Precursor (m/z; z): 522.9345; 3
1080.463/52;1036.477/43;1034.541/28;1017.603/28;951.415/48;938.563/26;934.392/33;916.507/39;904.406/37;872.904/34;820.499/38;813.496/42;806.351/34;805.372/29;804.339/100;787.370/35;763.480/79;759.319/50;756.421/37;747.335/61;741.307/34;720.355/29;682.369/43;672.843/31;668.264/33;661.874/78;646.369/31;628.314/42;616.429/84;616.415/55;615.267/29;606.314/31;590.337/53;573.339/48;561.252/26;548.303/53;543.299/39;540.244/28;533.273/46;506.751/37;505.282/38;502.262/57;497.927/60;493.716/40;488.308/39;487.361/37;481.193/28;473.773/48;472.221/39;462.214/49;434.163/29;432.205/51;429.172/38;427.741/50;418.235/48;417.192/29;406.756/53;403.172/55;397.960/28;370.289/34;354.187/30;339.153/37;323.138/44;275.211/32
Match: (+57.02)-SMREEGGFEVIKK (0.55) or SM(+57.02)REEGGFEVIKK (0.15)
Matched peaks for the first candidate:
ion	m/z
y2	275.211
y4	487.361
y5	616.415
y6	763.480
y7	820.499
y11++	646.369
b3	432.205
b4	561.252
b7	804.339
b8	951.415
b9	1080.463
b8-NH3	934.392

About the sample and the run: The sample material stems from Arabidopsis thaliana. Recorded for this sample: material: seedlings; time: 10 days; extract: anti-GFP immunoprecipitation. Peptides were generated by digestion with trypsin. For these measurements the instrument was timsTOF Pro and fragmentation was done by CID.